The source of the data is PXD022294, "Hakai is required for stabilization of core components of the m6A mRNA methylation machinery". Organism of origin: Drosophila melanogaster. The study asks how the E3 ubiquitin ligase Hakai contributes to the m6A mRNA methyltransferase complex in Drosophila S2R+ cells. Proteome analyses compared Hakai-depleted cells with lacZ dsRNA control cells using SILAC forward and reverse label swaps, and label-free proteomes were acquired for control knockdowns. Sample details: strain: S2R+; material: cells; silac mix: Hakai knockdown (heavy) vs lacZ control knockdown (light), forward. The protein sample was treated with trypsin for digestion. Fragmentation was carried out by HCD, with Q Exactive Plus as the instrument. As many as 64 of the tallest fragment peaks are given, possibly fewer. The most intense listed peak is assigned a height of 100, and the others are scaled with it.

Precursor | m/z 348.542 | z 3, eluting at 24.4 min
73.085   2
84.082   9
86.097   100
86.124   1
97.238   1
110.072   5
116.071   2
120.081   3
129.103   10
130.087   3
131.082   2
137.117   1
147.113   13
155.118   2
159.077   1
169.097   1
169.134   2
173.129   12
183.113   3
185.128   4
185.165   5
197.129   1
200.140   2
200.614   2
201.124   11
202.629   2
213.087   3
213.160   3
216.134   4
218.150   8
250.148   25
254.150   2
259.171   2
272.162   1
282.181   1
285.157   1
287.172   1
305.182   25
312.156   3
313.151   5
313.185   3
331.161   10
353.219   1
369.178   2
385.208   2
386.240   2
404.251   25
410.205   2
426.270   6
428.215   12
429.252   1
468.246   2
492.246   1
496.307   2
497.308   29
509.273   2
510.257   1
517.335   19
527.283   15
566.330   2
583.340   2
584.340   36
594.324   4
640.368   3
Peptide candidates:
#1 SKDPVIVSAK (prob. 0.99)
Modified residues: none
Bonds covered: 8 of 9
Source protein: Splicing factor SRp54 (Srp54, O61646)
Position in protein: 450-459
Stretches of unproven order: S1-K2
Explained peaks: {"84.082": "K-NH3 immonium", "86.097": "L/I immonium", "129.103": "y1-H2O", "130.087": "y1-NH3", "131.082": "int. SA-CO", "147.113": "y1", "159.077": "int. SA", "169.134": "int. PV-CO", "185.165": "int. VI-CO", "197.129": "int. PV", "200.140": "y2-H2O", "201.124": "y2-NH3", "202.629": "y4^2", "213.087": "int. DP", "213.160": "int. VI", "216.134": "b2", "218.150": "y2", "259.171": "y5^2", "287.172": "y3-H2O", "305.182": "y3", "312.156": "int. DPV", "313.151": "b3-H2O", "331.161": "b3", "386.240": "y4-H2O", "404.251": "y4", "410.205": "b4-H2O", "428.215": "b4", "509.273": "b5-H2O", "510.257": "b5-NH3", "517.335": "y5", "527.283": "b5", "640.368": "b6"}